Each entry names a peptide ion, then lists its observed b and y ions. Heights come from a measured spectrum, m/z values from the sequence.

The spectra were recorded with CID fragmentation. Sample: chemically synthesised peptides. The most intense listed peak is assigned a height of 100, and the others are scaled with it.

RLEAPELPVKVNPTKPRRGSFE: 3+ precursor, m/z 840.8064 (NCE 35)
270.192 2 b2+
284.166 1 b5++
295.129 8 y2+
298.145 1 y5++
348.687 1 b6++
376.196 1 y6++
382.161 7 y3+
399.235 25 b3+
405.229 3 b7++
424.722 6 y7++
439.182 2 y4+
470.272 72 b4+
488.770 11 y8++
503.290 1 b9++
539.294 3 y9++
567.325 4 b5+
567.338 4 b10++
587.820 26 y10++
595.283 13 y5+
616.872 15 b11++
644.841 14 y11++
673.893 8 b12++
694.376 27 y12++
696.367 60 b6+
722.420 7 b13++
751.385 5 y6+
758.423 26 y13++
772.943 8 b14++
809.452 71 b7+
848.437 21 y7+
856.484 23 y15++
885.517 2 b16++
906.504 7 b8+
913.026 74 y16++
963.568 8 b17++
976.532 7 y8+
977.547 29 y17++
1005.573 42 b9+
1026.073 47 y18++
1041.618 3 b18++
1061.592 100 y19++
1077.580 7 y9+
1113.645 14 b20++
1126.113 27 y20++
1133.668 16 b10+
1174.633 21 y10+
1182.655 43 y21++
1187.179 3 b21++
1232.736 14 b11+
1288.676 8 y11+
1346.779 12 b12+
1387.744 5 y12+
1515.839 1 y13+
1544.880 1 b14+
1614.907 1 y14+
1672.974 1 b15+
1711.960 1 y15+
1825.044 1 y16+

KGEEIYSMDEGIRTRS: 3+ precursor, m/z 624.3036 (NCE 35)
182.103 1 y3++
186.124 1 b2+
260.154 1 y4++
262.151 1 y2+
315.166 1 b3+
345.206 13 y6++
363.199 3 y3+
404.198 1 b7++
409.728 46 y7++
444.209 1 b4+
467.241 1 y8++
469.718 1 b8++
519.300 3 y4+
527.232 1 b9++
532.761 2 y9++
557.293 5 b5+
576.277 10 y10++
591.753 2 b10++
620.264 1 b11++
657.809 26 y11++
676.806 1 b12++
689.405 2 y6+
714.351 19 y12++
720.356 3 b6+
754.856 2 b13++
778.872 21 y13++
805.380 1 b14++
807.388 2 b7+
818.448 6 y7+
843.394 16 y14++
871.904 100 y15++
933.475 1 y8+
938.429 1 b8+
1053.456 14 b9+
1064.515 1 y9+
1151.547 1 y10+
1182.498 2 b10+
1239.520 1 b11+

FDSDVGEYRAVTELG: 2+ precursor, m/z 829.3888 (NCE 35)
263.103 1 b2+
318.166 2 y3+
350.135 2 b3+
373.214 1 y7++
419.214 10 y4+
465.162 4 b4+
518.282 2 y5+
519.267 2 y9++
535.233 1 b9++
564.230 8 b5+
570.751 1 b10++
589.319 2 y6+
597.312 1 y11++
620.286 4 b11++
621.251 2 b6+
670.810 4 b12++
698.341 4 y13++
735.331 55 b13++
745.420 9 y7+
750.294 7 b7+
755.855 1 y14++
791.873 100 b14++
908.484 14 y8+
913.357 4 b8+
1037.526 3 y9+
1069.458 9 b9+
1094.548 28 y10+
1140.496 5 b10+
1193.616 7 y11+
1239.564 46 b11+
1308.643 2 y12+
1340.612 11 b12+
1395.675 2 y13+
1469.654 6 b13+
1510.702 1 y14+

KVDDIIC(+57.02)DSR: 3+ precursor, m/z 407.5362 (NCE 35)
172.102 1 b3++
175.119 2 y1+
189.093 2 y3++
228.171 1 b2+
262.151 4 y2+
269.108 34 y4++
286.158 3 b5++
325.650 28 y5++
342.700 57 b6++
343.198 57 b3+
377.178 19 y3+
422.715 17 b7++
439.705 1 y7++
458.225 6 b4+
480.229 5 b8++
497.219 1 y8++
523.745 1 b9++
537.209 100 y4+
546.753 2 y9++
571.309 80 b5+
650.293 6 y5+
684.393 18 b6+
844.423 1 b7+

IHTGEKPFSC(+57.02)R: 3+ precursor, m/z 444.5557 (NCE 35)
126.079 1 b2++
168.078 1 y2++
175.119 1 y1+
205.113 1 b4++
211.594 1 y3++
251.150 42 b2+
285.129 1 y4++
333.655 27 y5++
333.682 27 b6++
335.150 1 y2+
352.198 5 b3+
382.208 1 b7++
397.703 5 y6++
409.219 1 b4+
422.182 6 y3+
455.743 1 b8++
462.224 1 y7++
490.735 18 y8++
499.259 1 b9++
538.262 3 b5+
541.258 100 y9++
569.250 5 y4+
579.274 1 b10++
609.788 7 y10++
666.303 20 y5+
666.357 20 b6+
763.410 1 b7+
794.398 1 y6+
910.478 1 b8+
923.440 1 y7+

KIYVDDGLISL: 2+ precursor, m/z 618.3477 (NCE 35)
219.134 53 y2+
242.186 6 b2+
310.176 1 b5++
332.218 13 y3+
367.690 1 b6++
396.200 1 b7++
405.250 14 b3+
445.302 6 y4+
452.742 5 b8++
502.324 15 y5+
504.318 43 b4+
509.284 17 b9++
552.800 94 b10++
732.377 24 y7+
734.372 6 b6+
791.393 3 b7+
831.446 12 y8+
904.477 29 b8+
994.509 6 y9+
1017.562 100 b9+
1104.594 12 b10+

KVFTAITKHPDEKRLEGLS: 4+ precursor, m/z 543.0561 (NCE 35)
219.134 1 y2+
228.171 1 b2+
274.166 1 b5++
276.155 1 y3+
297.188 1 b8+++
311.178 1 y8+++
342.875 1 b9+++
349.521 1 y9+++
375.226 1 b10+++
375.239 1 b3+
381.872 1 y10+++
401.743 8 y7++
405.198 2 y4+
413.568 4 b11+++
427.558 9 y11+++
445.279 1 b8++
456.582 1 b12+++
466.264 60 y8++
470.256 2 y12+++
476.287 1 b4+
499.280 2 b13+++
503.939 2 y13+++
513.808 8 b9++
518.282 1 y5+
523.777 1 y9++
547.324 2 b5+
551.314 1 b14+++
562.335 1 b10++
565.313 2 y15+++
572.304 18 y10++
589.009 2 b15+++
598.995 4 y16+++
619.848 61 b11++
632.023 9 b16+++
640.833 9 y11++
648.018 40 y17+++
651.030 6 b17+++
660.408 3 b6+
674.383 6 y6+
681.041 61 y18+++
684.370 6 b12++
688.725 100 b18+++
704.881 5 y12++
755.405 13 y13++
761.456 4 b7+
811.947 4 y14++
826.468 2 b14++
847.465 4 y15++
883.010 1 b15++
889.551 5 b8+
897.989 5 y16++
931.521 1 y8+
971.523 1 y17++
1026.609 1 b9+
1046.548 1 y9+
1143.600 1 y10+
1280.659 1 y11+

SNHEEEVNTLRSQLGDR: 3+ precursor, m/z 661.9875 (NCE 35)
202.082 1 b2+
234.596 1 b4++
290.146 1 y2+
299.117 1 b5++
338.175 1 y6++
339.141 7 b3+
347.167 2 y3+
413.172 2 b7++
416.225 4 y7++
460.251 4 y4+
468.184 11 b4+
470.194 1 b8++
523.291 7 y9++
577.260 4 b10++
580.313 18 y10++
588.310 10 y5+
597.226 14 b5+
629.847 42 y11++
655.310 12 b11++
675.342 5 y6+
694.368 31 y12++
698.826 5 b12++
726.269 7 b6+
758.889 100 y13++
819.398 3 b14++
823.411 91 y14++
825.337 6 b7+
831.443 3 y7+
847.908 4 b15++
891.940 53 y15++
905.422 27 b16++
939.380 4 b8+
944.527 1 y8+
1040.428 1 b9+
1045.575 1 y9+
1153.512 1 b10+
1159.618 1 y10+
1258.686 1 y11+
1309.613 1 b11+
1396.645 1 b12+